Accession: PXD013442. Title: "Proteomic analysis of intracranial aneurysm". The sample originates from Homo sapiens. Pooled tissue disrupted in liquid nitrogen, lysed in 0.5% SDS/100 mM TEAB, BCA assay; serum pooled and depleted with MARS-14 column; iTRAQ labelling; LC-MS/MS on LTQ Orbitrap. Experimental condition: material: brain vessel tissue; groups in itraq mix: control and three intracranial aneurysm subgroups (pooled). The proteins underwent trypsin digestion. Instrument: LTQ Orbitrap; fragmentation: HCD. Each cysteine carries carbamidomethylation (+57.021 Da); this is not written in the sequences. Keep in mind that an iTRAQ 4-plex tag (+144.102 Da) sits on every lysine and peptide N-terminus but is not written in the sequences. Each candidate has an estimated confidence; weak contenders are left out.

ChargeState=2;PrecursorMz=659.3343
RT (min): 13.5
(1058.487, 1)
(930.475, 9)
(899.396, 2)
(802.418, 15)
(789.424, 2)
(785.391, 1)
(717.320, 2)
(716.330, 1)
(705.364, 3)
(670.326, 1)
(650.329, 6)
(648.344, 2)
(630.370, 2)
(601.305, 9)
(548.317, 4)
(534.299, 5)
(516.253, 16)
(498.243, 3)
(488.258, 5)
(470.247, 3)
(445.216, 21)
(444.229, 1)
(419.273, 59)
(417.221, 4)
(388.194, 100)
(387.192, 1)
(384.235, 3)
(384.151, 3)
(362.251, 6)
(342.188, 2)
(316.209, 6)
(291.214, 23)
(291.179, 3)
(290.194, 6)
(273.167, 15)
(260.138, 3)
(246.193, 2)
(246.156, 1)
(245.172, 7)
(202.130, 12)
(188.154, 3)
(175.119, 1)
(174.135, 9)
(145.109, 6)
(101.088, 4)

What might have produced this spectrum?
GAN(+0.98)GAPGNDGAK
Confidence: 99%

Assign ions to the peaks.
tag ion at 145.109, a1 at 174.135, b1 at 202.130, a2 at 245.172, b2 at 273.167, y1 at 291.214, y2 at 362.251, int(PGND) at 384.151, b3 at 388.194, a4 at 417.221, y3 at 419.273, b4 at 445.216, a5 at 488.258, b5-H2O at 498.243, b5 at 516.253, y4 at 534.299, y5 at 648.344, p-H2O++ at 650.329, b7 at 670.326, y6 at 705.364, y7-NH3 at 785.391, y7 at 802.418, b9 at 899.396, y9 at 930.475

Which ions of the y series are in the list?
y1, y2, y3, y4, y5, y6, y7 and y9.

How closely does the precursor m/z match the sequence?
-1.8 ppm, based on a calculated m/z of 659.3355.

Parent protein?
Collagen alpha-1(I) chain (COL1A1, P02452), residues 698 to 709.

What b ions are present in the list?
b1, b2, b3, b4, b5, b7 and b9.